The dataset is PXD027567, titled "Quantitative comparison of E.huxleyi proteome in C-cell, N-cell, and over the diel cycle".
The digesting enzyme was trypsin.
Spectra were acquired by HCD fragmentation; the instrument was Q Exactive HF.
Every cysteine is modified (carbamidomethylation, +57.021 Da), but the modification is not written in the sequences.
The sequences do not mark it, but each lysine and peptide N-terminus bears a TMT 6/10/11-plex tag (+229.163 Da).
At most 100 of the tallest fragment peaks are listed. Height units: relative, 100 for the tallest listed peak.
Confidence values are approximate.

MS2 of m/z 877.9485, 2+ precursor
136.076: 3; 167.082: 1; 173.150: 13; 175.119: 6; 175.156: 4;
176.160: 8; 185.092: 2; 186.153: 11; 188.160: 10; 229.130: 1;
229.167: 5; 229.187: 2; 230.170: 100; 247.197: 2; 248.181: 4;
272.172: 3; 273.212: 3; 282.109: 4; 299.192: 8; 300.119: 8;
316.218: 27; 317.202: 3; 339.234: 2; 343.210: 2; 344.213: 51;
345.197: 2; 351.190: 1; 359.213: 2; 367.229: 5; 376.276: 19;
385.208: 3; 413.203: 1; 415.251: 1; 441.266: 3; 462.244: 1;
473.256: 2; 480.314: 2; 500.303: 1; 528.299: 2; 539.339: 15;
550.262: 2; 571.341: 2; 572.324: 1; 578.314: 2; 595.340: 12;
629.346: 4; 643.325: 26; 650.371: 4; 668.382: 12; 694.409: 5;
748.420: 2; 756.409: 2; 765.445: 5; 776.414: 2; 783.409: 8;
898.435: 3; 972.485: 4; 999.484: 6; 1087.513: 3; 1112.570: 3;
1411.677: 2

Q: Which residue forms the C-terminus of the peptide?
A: K = lysine.

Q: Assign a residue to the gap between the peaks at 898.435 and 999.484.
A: The difference is 101.049, which corresponds to threonine (T), residue mass 101.048.

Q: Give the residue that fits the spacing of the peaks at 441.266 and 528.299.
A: Gap 87.033: serine (S), residue mass 87.032.

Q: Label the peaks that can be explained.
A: {"immonium Y": 136.076, "PS-H2O internal": 167.082, "PS internal": 185.092, "tag ion": 230.170, "PSD-H2O internal": 282.109, "PSD internal": 300.119, "a1+": 316.218, "b1+": 344.213, "y1+": 376.276, "PSDI internal": 413.203, "b2+": 441.266, "a3+": 500.303, "b3+": 528.299, "y2+": 539.339, "b4+": 643.325, "y3-H2O+": 650.371, "y3+": 668.382, "b5+": 756.409, "y4+": 783.409, "y5+": 898.435, "b7+": 972.485, "y6+": 999.484, "b8+": 1087.513, "y7+": 1112.570, "y10+": 1411.677}

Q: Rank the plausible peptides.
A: NPSDITDDEYK
P(correct): 0.99
Other contenders: none close

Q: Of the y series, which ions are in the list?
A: y1, y2, y3, y4, y5, y6, y7 and y10.

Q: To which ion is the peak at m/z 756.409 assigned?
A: Ion b5+ is the peak at m/z 756.409: the first 5 residues (NPSDI), charge 1+.

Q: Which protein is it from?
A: Histidine kinase/HSP90-like ATPase domain-containing protein (EMIHUDRAFT_449776, R1D521), residues 231 to 241.

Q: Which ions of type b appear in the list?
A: b1, b2, b3, b4, b5, b7 and b8.